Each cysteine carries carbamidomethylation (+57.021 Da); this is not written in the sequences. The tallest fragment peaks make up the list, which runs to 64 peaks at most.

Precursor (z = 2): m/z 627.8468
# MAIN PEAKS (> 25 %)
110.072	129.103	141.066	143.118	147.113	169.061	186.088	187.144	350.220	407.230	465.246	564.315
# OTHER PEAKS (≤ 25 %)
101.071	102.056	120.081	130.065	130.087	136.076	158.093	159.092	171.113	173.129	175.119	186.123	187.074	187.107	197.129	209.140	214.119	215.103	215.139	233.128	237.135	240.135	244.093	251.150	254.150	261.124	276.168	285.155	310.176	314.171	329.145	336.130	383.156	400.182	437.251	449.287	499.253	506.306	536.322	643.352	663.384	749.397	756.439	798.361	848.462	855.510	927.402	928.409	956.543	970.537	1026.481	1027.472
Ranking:
  ANVDVLHVPYK, probability 0.99
Modifications: none | Precursor mass error: +1.8 ppm | Precursor neutral mass: 1253.679 Da | Order not fixed by the main ion series: A1-N2
Labelled peaks: 110.072 (H immonium), 129.103 (y1-H2O+), 130.087 (y1-NH3+), 136.076 (Y immonium), 147.113 (y1+), 158.093 (a2+), 169.061 (b2-NH3+), 186.088 (b2+), 186.123 (int NV-CO), 187.107 (int VD-CO), 197.129 (int VP), 209.140 (int HV-CO), 214.119 (int NV), 215.103 (int VD), 233.128 (int PY-CO), 237.135 (int HV), 251.150 (int LH), 261.124 (int PY), 285.155 (b3+), 310.176 (y2+), 314.171 (int VDV), 329.145 (int NVD), 350.220 (int VLH), 383.156 (b4-NH3+), 400.182 (b4+), 407.230 (y3+), 449.287 (int VLHV), 465.246 (int DVLH), 499.253 (b5+), 643.352 (y5+), 749.397 (b7+), 756.439 (y6+), 848.462 (b8+), 855.510 (y7+), 970.537 (y8+)

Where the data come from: The sample is from Bordetella bronchiseptica. The sample: material: cells; medium: Stainer-Scholte medium. Digestion protease: trypsin. Instrument used: Q Exactive.